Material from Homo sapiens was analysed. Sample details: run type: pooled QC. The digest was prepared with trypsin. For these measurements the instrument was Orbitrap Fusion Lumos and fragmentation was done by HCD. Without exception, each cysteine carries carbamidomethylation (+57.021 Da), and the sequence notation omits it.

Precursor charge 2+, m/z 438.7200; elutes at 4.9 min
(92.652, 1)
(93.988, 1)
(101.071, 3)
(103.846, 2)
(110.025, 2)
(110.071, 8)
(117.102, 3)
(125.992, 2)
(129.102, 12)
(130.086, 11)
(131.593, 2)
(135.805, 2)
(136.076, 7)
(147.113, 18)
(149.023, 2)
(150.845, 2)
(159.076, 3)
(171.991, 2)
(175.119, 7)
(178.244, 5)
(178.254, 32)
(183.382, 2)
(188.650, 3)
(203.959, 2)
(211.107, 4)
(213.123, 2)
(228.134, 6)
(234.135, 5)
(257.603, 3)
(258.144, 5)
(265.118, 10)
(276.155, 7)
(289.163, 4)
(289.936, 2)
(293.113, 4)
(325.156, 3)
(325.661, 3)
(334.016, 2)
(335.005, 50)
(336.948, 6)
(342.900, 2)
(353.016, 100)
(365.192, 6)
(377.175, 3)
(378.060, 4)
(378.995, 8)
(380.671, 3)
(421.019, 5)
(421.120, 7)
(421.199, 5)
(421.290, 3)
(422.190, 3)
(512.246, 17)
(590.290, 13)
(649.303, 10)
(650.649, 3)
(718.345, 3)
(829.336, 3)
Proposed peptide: VQHSSYR (likely, 65%); else none of these (long shot, 35%)
Assignments: 512.246 y4, 649.303 y5, 110.071 immonium H, 175.119 y1, 136.076 immonium Y, 228.134 b2, 365.192 b3, 211.107 b2-NH3, 101.071 immonium Q, 380.671 y6-NH3^2, 325.156 y5^2